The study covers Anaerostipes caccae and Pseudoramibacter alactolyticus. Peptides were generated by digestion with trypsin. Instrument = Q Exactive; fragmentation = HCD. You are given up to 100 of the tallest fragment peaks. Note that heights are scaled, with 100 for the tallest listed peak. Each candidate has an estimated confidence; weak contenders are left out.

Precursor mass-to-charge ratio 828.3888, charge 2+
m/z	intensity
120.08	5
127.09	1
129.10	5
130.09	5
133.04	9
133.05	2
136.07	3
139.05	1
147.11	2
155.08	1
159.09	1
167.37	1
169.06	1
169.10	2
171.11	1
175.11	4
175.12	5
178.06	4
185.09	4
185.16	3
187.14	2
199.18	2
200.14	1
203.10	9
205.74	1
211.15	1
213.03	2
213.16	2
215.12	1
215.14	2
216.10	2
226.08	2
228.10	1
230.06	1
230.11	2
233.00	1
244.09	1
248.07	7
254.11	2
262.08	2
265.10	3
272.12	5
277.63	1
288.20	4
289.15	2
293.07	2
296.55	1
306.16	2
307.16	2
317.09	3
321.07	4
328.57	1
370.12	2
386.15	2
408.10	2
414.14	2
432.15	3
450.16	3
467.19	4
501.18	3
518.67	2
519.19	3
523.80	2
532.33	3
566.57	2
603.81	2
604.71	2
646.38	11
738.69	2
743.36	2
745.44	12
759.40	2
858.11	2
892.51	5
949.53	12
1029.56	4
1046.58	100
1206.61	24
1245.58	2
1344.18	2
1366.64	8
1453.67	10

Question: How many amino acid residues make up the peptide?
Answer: Number of residues: 14.

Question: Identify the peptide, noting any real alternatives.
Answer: {"TTSC[Carbamidomethyl]C[Carbamidomethyl]PGFVNMILR": "99%"}

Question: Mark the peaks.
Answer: y1 at 175.12; y2 at 288.20; y4 at 532.33; y5 at 646.38; y6 at 745.44; y7 at 892.51; y8 at 949.53; y9 at 1046.58; y9 2+ at 523.80; y10 at 1206.61; y10 2+ at 603.81; y11 at 1366.64; y12 at 1453.67; b2 at 203.10; b4 at 450.16; y9-NH3 at 1029.56; b2-H2O at 185.09; b3-H2O at 272.12; b4-H2O at 432.15; a2 at 175.11; internal PG-CO at 127.09; internal PG at 155.08; internal SC[Carbamidomethyl] at 248.07; internal C[Carbamidomethyl]C[Carbamidomethyl]-CO at 293.07; internal C[Carbamidomethyl]C[Carbamidomethyl] at 321.07; internal SC[Carbamidomethyl]C[Carbamidomethyl] at 408.10; imm(F) at 120.08; imm(C(cam)) at 133.04

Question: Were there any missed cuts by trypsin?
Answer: Zero missed sites.

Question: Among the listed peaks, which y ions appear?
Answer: y1, y2, y4, y5, y6, y7, y8, y9, y10, y11 and y12.

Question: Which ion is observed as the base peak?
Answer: The signal at m/z 1046.58 corresponds to y9, namely the last 9 residues (PGFVNMILR), charge 1+.

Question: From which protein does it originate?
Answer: 4Fe-4S binding domain protein (HMP0721_1831, E6MIJ6, Pseudoramibacter alactolyticus), residues 272 to 285.